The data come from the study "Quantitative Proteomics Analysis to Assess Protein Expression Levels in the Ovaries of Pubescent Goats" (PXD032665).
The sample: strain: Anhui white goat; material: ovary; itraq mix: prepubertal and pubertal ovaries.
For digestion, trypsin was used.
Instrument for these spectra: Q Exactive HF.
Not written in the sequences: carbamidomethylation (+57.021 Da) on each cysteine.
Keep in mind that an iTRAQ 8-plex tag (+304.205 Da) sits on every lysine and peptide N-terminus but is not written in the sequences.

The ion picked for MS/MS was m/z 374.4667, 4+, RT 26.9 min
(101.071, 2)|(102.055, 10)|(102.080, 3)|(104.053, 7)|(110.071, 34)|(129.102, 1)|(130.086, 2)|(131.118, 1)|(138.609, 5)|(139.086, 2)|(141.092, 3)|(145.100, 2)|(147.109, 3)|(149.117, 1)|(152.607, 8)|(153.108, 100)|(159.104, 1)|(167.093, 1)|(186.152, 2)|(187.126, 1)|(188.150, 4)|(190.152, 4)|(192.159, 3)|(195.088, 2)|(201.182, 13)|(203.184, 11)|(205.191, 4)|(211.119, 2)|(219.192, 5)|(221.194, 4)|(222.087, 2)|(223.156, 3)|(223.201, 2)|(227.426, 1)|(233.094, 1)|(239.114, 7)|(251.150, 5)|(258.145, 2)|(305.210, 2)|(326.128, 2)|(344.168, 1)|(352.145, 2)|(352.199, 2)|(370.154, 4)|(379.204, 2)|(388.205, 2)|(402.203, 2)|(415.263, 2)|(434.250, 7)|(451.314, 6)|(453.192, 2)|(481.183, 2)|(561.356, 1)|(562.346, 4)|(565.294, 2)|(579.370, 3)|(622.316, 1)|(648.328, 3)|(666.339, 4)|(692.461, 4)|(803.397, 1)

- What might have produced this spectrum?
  {"EMTHLQK": 0.99}

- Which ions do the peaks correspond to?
  y1 = 451.314, y2 = 579.370, y3 = 692.461, y4^2 = 415.263, b1 = 434.250, b2 = 565.294, b3 = 666.339, b4 = 803.397, b4^2 = 402.203, y2-NH3 = 562.346, b3-H2O = 648.328, int MTH-H2O = 352.145, int MTH = 370.154, int HLQ = 379.204, Imm-Q = 101.071, Imm-E = 102.055, Imm-M = 104.053, Imm-H = 110.071, tag ion = 305.210

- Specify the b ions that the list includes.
  b1, b2, b3 and b4.

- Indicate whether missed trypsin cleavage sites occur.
  It has none.